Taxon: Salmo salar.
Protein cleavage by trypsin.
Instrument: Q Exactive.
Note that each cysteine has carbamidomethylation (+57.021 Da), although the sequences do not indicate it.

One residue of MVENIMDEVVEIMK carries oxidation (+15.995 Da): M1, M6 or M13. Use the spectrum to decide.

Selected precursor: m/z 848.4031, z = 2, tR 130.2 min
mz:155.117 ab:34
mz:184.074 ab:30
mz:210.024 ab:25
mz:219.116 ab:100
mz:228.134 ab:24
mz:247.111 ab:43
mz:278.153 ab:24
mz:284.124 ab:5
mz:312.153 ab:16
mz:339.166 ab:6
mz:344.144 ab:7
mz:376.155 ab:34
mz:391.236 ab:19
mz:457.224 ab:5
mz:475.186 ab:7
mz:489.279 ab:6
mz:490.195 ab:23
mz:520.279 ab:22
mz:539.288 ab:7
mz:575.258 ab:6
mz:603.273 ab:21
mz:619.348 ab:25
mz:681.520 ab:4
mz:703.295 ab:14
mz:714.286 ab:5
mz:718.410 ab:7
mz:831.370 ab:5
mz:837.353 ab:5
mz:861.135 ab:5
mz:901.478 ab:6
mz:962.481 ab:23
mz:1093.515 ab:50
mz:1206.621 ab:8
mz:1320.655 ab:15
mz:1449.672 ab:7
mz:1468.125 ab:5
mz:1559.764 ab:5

The location is M1: M[Oxidation]VENIMDEVVEIMK. Localization to M1 is in line with b2 at 247.111, b3 at 376.155 and y9 at 1093.515; localization to M6 is not. Checked against b2 at 247.111, b3 at 376.155 and y9 at 1093.515: M1 fits, no fit for M13.

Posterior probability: 99%
Fragment ions: a2 (219.116), internal NI (228.134), b2 (247.111), y2 (278.153), b3-CH4SO (312.153), internal DEV (344.144), b3 (376.155), y3 (391.236), internal MDEV (475.186), b4 (490.195), y4 (520.279), b5 (603.273), y5 (619.348), y6 (718.410), y8 (962.481), y9 (1093.515), y10 (1206.621), y11 (1320.655), y12 (1449.672)